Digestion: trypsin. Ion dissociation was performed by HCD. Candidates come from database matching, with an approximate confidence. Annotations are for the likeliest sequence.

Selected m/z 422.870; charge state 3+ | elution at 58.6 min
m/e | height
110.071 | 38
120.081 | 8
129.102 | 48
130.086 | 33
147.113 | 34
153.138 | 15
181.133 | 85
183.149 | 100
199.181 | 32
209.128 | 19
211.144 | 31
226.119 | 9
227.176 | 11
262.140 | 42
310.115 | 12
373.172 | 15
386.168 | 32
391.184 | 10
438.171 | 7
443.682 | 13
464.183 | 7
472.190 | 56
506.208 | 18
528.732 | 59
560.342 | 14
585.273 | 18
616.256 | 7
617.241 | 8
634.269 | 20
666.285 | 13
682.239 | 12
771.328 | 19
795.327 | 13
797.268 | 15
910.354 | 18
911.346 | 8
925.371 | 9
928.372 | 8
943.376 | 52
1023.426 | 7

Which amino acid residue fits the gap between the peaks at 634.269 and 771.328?
The spacing comes out at 137.059. That corresponds to histidine (H), residue mass 137.059.

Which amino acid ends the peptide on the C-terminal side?
Lysine [K].

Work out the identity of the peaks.
- y1 +K, 147.113
- y2 +D, 262.140
- y3 +E, 391.184
- y4 +D, 506.208
- y5 +Q, 634.269
- y6 +H, 771.328
- y6++, 386.168
- y7++ +D, 443.682
- y8 +G, 943.376
- y8++, 472.190
- y9++ +I, 528.732
- y10++ +L, 585.273
- b2 +PL, 211.144
- y1-H2O, 129.102
- y1-NH3, 130.086
- y3-H2O, 373.172
- y5-H2O, 616.256
- y5-NH3, 617.241
- y8-H2O, 925.371
- a2, 183.149
- internal-LI-CO, 199.181
- internal-LI, 227.176
- internal-GDH, 310.115
- internal-GDHQ, 438.171
- imm H, 110.071

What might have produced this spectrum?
{"PLIGDHQDEDK": 0.99}

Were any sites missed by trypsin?
No, none.